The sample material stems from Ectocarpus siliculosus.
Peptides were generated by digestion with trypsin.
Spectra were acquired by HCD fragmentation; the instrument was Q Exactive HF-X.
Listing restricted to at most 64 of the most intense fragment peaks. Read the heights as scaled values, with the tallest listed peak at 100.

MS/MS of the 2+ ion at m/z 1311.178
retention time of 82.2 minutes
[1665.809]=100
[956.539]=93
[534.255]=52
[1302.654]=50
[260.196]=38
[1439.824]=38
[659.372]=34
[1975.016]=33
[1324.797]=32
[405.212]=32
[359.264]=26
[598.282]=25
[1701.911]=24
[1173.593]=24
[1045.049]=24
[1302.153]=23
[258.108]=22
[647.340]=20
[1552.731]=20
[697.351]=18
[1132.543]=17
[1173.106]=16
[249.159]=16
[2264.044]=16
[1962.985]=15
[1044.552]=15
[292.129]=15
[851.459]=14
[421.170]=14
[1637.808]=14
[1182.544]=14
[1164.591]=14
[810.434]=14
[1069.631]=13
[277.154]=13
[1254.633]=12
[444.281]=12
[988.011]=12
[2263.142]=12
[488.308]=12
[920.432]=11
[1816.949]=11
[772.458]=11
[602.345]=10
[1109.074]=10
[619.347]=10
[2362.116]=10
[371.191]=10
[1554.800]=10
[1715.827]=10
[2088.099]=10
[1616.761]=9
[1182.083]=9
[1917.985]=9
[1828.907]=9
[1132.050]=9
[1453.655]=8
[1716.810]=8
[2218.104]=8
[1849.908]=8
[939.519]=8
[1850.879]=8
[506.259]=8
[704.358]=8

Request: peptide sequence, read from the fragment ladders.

Precursor neutral mass is 2620.341 Da (m/z 1311.178, charge state 2+).

Start at 19.018 (water plus a proton) and follow the y series from the C-terminus:
y2 260.196: +241.178 = possibly K + L/I
y3 359.264: +99.068 = V
y4 488.308: +129.044 = E
y5 602.345: +114.037 = N
y6 659.372: +57.027 = G
y7 772.458: +113.086 = L/I
y9 956.539: +184.081 = possibly P + S
y10 1069.631: +113.092 = L/I
y12 1324.797: +255.166 = possibly R + V
y13 1439.824: +115.027 = D
y15 1701.911: +262.087 = possibly D + F, or M + M
y16 1816.949: +115.038 = D
y17 1917.985: +101.036 = T
y18 1975.016: +57.031 = G
y19 2088.099: +113.083 = L/I
Spacing between the final y ion and MH+: 533.25 = unidentified residues

b ladder, starting at 1.007 for a proton, read from the N-terminus:
b2 277.154: +276.147 = possibly L/I + Y
b3 405.212: +128.058 = Q
b4 534.255: +129.043 = E
b5 647.340: +113.085 = L/I
b6 704.358: +57.018 = G
b8 920.432: +216.074 = possibly D + T, or E + S
b10 1182.544: +262.112 = possibly D + F, or V + Y
b12 1453.655: +271.111 = possibly D + R
b13 1552.731: +99.076 = V
b14 1665.809: +113.078 = L/I
b16 1849.908: +184.099 = possibly P + S
b17 1962.985: +113.077 = L/I

Given the precursor mass, the b ion at 1453.655 and the y ion at 1324.797 break bonds that are 156.10 apart: R

Reading, N- to C-terminus: (276.147 Da)QELGTD(262.112 Da)DRVL(184.099 Da)LGNEV(241.178 Da) (unresolved stretches are given as masses). Mass does not tell L from I, so L stands for either.

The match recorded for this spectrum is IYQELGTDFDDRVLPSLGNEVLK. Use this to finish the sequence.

IY accounts for the 276.147 gap (calc. 276.147).
FD accounts for the 262.112 gap (calc. 262.095).
PS accounts for the 184.099 gap (calc. 184.085).
LK accounts for the 241.178 gap (calc. 241.179).
Total: 2620.338 Da calculated, 2620.341 Da from the precursor.

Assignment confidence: confident
Explained peaks:
* 260.196 = y2 +LK
* 359.264 = y3 +V
* 488.308 = y4 +E
* 602.345 = y5 +N
* 659.372 = y6 +G
* 772.458 = y7 +L
* 956.539 = y9 +PS
* 1069.631 = y10 +L
* 1324.797 = y12 +RV
* 1439.824 = y13 +D
* 1701.911 = y15 +FD
* 851.459 = y15^2+
* 1816.949 = y16 +D
* 1917.985 = y17 +T
* 1975.016 = y18 +G
* 988.011 = y18^2+
* 2088.099 = y19 +L
* 1044.552 = y19^2+
* 1109.074 = y20^2+ +E
* 1173.106 = y21^2+ +Q
* 1254.633 = y22^2+ +Y
* 277.154 = b2 +IY
* 405.212 = b3 +Q
* 534.255 = b4 +E
* 647.340 = b5 +L
* 704.358 = b6 +G
* 920.432 = b8 +TD
* 1182.544 = b10 +FD
* 1453.655 = b12 +DR
* 1552.731 = b13 +V
* 1665.809 = b14 +L
* 1849.908 = b16 +PS
* 1962.985 = b17 +L
* 1132.050 = b20^2+ +GNE
* 939.519 = y9-NH3
* 1164.591 = y21-NH3^2+
* 249.159 = a2
* 506.259 = a4
* 619.347 = a5
* 1637.808 = a14
* 1302.153 = parent-H2O^2+
* 1302.654 = parent-NH3^2+
* 258.108 = internal QE
* 292.129 = internal YQ
* 371.191 = internal QEL
* 421.170 = internal YQE
* 598.282 = internal PSLGNE
* 1045.049 = y19^2+ 13C
* 1132.543 = b20^2+ 13C